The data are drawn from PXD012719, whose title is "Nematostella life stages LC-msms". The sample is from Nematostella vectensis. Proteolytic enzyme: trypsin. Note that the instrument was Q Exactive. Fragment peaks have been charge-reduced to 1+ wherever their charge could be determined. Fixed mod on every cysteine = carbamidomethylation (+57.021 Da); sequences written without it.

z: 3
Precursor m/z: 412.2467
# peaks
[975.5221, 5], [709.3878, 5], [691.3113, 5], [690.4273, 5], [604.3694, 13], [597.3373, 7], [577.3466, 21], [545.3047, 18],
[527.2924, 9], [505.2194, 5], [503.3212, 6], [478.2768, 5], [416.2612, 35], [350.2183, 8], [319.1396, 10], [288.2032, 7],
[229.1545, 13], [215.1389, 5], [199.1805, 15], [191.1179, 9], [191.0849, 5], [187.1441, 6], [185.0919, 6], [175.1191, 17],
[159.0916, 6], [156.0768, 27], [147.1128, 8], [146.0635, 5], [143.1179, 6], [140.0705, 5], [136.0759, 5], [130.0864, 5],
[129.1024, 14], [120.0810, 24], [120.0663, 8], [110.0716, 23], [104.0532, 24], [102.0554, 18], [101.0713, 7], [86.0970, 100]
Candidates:
1. VLHVGALEGAIR (0.99)
Chemical formula: C55H95N17O15; Error: -0.9 ppm; Bonds covered: 6 of 11; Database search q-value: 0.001; Protein's organism: Nematostella vectensis; Termini: one end was not made by the enzyme; Stretches of unproven order: V1-H3, V4-A6, G9-A10
Fragment annotation:
* 86.0970 = Imm-L/I
* 102.0554 = Imm-E
* 110.0716 = Imm-H
* 175.1191 = y1
* 288.2032 = y2
* 350.2183 = b3
* 416.2612 = y4
* 527.2924 = y5-H2O
* 545.3047 = y5
* 577.3466 = b6
* 690.4273 = b7